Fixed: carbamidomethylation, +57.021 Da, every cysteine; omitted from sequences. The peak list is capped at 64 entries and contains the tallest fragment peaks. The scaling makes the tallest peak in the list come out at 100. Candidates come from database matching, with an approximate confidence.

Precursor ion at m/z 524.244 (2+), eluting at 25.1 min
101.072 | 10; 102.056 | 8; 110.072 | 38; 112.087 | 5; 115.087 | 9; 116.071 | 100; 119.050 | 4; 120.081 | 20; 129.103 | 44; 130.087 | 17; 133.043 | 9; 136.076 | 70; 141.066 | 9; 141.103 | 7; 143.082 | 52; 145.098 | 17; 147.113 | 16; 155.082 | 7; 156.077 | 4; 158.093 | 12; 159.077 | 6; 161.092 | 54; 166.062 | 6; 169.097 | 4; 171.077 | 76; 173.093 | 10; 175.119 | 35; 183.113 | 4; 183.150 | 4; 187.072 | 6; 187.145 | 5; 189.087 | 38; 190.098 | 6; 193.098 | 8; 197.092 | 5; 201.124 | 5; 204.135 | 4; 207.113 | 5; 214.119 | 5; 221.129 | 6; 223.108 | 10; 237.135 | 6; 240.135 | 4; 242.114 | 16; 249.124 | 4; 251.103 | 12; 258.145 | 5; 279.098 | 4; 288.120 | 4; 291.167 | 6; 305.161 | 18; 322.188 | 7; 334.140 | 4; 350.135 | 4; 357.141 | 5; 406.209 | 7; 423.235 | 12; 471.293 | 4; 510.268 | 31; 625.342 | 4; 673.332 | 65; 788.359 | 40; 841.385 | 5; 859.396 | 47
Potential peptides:
1. STADYSTFR (confidence 99%)
PTMs: none
Elemental formula: C45H66N12O17
Cleavages seen: 7 of 8
Source protein: Fibrinogen gamma chain (FGG, F6W2Y1)
Location: 291-299
Observed mass: 1046.473 Da
Termini: one end was not made by the enzyme
Interpreted peaks: 171.077 = b2-H2O | 136.076 = immonium Y | 673.332 = y5 | 161.092 = a2 | 859.396 = y7 | 788.359 = y6 | 189.087 = b2 | 175.119 = y1 | 510.268 = y4 | 120.081 = immonium F | 305.161 = y2-NH3 | 145.098 = int. TA-CO | 242.114 = b3-H2O | 251.103 = int. YS | 158.093 = y1-NH3 | 423.235 = y3 | 223.108 = int. YS-CO | 173.093 = int. TA | 322.188 = y2 | 406.209 = y3-NH3 | 155.082 = int. TA-H2O | 187.072 = int. AD | 159.077 = int. AD-CO | 221.129 = int. TF-CO | 112.087 = immonium R-NH3 | 841.385 = y7-H2O | 357.141 = b4-H2O | 288.120 = int. TAD | 249.124 = int. TF | 279.098 = int. DY | 350.135 = int. ADY

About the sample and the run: The sample is from Equus caballus. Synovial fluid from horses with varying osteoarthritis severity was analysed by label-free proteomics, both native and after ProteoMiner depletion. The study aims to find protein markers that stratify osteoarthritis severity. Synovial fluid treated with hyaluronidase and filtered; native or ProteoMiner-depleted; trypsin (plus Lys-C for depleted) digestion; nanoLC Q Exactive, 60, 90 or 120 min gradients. Sample conditions: material: synovial fluid; extract: native (no depletion). The digestion used trypsin. For these measurements the instrument was Q Exactive.